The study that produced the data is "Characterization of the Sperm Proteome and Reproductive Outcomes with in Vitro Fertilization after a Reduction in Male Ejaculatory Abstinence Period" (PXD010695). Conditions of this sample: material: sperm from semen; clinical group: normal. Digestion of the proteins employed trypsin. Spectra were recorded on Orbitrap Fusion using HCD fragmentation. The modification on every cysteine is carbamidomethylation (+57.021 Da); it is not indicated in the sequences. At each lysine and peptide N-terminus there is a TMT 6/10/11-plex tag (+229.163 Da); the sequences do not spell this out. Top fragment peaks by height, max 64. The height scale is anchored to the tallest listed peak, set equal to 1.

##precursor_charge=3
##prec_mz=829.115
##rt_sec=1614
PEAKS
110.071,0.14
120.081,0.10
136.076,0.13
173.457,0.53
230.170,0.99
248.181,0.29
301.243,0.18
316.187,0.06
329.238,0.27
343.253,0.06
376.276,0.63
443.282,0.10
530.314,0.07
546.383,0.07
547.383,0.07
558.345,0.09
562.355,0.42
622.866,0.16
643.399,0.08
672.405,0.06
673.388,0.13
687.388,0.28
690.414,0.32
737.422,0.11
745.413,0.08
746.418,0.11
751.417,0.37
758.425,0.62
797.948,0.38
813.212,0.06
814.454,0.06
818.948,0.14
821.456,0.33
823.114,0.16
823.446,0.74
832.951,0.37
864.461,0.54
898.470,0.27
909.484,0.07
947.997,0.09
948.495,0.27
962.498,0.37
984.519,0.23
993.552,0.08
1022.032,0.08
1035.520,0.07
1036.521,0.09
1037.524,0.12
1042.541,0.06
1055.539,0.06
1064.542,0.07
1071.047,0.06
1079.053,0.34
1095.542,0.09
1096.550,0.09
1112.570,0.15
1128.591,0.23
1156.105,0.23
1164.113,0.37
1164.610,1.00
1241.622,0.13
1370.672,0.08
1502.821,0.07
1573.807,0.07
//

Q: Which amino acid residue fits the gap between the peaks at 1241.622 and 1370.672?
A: Observed 129.050, residue mass 129.043, matched to glutamate (E).

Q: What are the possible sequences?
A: VNSLDKEEQYMQWK, 0.99

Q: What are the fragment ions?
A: y1 +K (376.276) | y2 +W (562.355) | y3 +Q (690.414) | y4 +M (821.456) | y5 +Y (984.519) | y6 +Q (1112.570) | y7 +E (1241.622) | y8 +E (1370.672) | y9^2+ +K (864.461) | y12^2+ +SLD (1022.032) | y13^2+ +N (1079.053) | b1 +V (329.238) | b2 +N (443.282) | b3 +S (530.314) | b4 +L (643.399) | b5 +D (758.425) | b6^2+ +K (558.345) | b7^2+ +E (622.866) | b8^2+ +E (687.388) | b9^2+ +Q (751.417) | b10^2+ +Y (832.951) | b11^2+ +M (898.470) | b12^2+ +Q (962.498) | b13^2+ +W (1055.539) | y3-H2O (672.405) | y3-NH3 (673.388) | y6-NH3 (1095.542) | a1 (301.243) | p-H2O^3+ (823.114) | p-NH3^3+ (823.446) | immonium Y (136.076) | tag ion (230.170) | y6-NH3 iso1 (1096.550)

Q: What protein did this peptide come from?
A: Cilia- and flagella-associated protein 44 (CFAP44, Q96MT7), residues 1429 to 1442.

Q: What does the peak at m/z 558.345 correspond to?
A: m/z 558.345 represents b6^2+, namely the first 6 residues (VNSLDK), charge 2+.